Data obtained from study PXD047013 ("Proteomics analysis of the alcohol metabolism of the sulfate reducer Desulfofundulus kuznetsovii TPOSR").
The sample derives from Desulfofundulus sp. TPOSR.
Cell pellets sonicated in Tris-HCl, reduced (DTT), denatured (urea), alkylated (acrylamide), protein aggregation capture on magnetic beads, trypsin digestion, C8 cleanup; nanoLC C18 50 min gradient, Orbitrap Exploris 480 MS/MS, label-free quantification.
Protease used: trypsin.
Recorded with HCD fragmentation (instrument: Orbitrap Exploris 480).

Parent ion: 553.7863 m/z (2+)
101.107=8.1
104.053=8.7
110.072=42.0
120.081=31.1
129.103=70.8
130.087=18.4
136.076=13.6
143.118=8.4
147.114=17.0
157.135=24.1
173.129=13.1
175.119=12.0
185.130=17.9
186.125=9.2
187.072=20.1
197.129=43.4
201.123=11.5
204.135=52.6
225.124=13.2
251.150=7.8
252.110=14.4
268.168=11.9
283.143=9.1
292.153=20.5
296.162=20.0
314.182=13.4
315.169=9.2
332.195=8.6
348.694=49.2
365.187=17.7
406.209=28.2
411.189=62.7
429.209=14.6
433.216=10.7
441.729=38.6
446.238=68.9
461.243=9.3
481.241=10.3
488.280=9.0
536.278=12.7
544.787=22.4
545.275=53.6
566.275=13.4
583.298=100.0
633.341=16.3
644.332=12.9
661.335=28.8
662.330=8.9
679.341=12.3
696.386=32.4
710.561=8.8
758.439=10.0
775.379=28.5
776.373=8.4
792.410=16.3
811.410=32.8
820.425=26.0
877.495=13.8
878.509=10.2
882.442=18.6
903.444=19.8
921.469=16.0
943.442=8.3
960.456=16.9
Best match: (pyro)-QLADLHNQGK [99%]
Mass error: +5.8 ppm; Share of listed intensity explained: 78%; Bonds covered: 8 of 9; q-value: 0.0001; Source protein: Glutamate 5-kinase (proB, A0A1M6FHX1); Position in protein: 40-49; Order taken from the database: Q1-L2
Marked peaks:
101.107 immonium K
110.072 immonium H
129.103 y1-H2O
130.087 y1-NH3
147.114 y1
157.135 internal-LA-CO
185.130 internal-LA
186.125 y2-H2O
187.072 internal-AD
197.129 a2
204.135 y2
225.124 b2
251.150 internal-LH
252.110 internal-HN
268.168 a3
292.153 y5(2+)
296.162 b3
314.182 y3-H2O
315.169 y3-NH3
332.195 y3
348.694 y6(2+)
406.209 y7(2+)
411.189 b4
429.209 y4-NH3
433.216 y8-NH3(2+)
441.729 y8(2+)
446.238 y4
544.787 prec-H2O(2+)
545.275 prec-NH3(2+)
566.275 y5-NH3
583.298 y5
633.341 a6
661.335 b6
696.386 y6
775.379 b7
811.410 y7
882.442 y8
903.444 b8
943.442 b9-NH3
960.456 b9